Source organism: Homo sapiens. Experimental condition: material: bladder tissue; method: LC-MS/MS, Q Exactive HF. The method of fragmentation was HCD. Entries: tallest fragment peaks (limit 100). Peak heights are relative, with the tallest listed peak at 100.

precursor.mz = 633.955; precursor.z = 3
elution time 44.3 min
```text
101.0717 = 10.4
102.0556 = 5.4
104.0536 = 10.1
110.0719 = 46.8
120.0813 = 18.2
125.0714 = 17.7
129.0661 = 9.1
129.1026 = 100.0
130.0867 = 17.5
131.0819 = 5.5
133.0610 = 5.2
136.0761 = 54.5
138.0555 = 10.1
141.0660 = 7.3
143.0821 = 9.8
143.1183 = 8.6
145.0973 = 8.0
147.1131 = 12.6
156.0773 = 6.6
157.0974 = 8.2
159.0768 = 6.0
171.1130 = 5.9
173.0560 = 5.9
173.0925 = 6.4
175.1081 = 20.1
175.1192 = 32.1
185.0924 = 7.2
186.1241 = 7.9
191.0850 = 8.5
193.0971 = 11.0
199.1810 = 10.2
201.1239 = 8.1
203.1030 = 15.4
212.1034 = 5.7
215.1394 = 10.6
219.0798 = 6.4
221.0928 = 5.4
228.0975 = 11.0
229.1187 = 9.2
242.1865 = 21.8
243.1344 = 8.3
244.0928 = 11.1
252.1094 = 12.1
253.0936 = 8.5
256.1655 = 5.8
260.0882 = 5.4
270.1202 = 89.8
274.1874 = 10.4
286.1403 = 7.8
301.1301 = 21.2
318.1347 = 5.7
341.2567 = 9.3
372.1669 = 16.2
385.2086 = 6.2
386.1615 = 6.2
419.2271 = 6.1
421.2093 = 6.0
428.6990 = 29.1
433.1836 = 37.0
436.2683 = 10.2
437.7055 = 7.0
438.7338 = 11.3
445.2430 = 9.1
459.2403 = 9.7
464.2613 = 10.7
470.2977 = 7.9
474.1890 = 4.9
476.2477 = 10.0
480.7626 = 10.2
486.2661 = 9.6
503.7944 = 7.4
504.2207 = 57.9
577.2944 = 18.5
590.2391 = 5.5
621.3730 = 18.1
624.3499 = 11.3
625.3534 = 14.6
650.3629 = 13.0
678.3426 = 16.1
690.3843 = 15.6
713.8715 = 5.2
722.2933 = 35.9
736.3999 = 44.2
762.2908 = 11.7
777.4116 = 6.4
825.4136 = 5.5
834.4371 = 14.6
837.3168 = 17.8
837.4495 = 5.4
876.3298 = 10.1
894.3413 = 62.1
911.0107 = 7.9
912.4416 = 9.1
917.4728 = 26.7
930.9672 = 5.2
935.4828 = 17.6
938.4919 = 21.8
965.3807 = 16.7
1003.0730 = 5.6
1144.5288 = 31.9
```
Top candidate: LKVEGYSGTAGDSMAYHN
Confidence: 99%
Other contenders: none close
Elemental formula: C81H122N22O29S | Share of listed intensity explained: 43% | Cleavages seen: 15 of 17 | Source protein: Tenascin (TNC, P24821) | Organism: Homo sapiens | Observed mass: 1898.843 Da
Peak annotations: 102.06: immonium E | 104.05: immonium M | 110.07: immonium H | 133.06: y1 | 136.08: immonium Y | 242.19: b2 | 244.09: int. AGD | 252.11: y2-H2O | 253.09: y2-NH3 | 260.09: int. GDS | 270.12: y2 | 286.14: int. VEG | 318.13: y5^2+ | 341.26: b3 | 372.17: int. AYH | 433.18: y3 | 459.24: b9-H2O^2+ | 470.30: b4 | 474.19: y9-H2O^2+ | 504.22: y4 | 690.38: b6 | 722.29: y6 | 777.41: b7 | 834.44: b8 | 837.32: y7 | 876.33: y8-H2O | 894.34: y8 | 917.47: b9-H2O | 935.48: b9 | 965.38: y9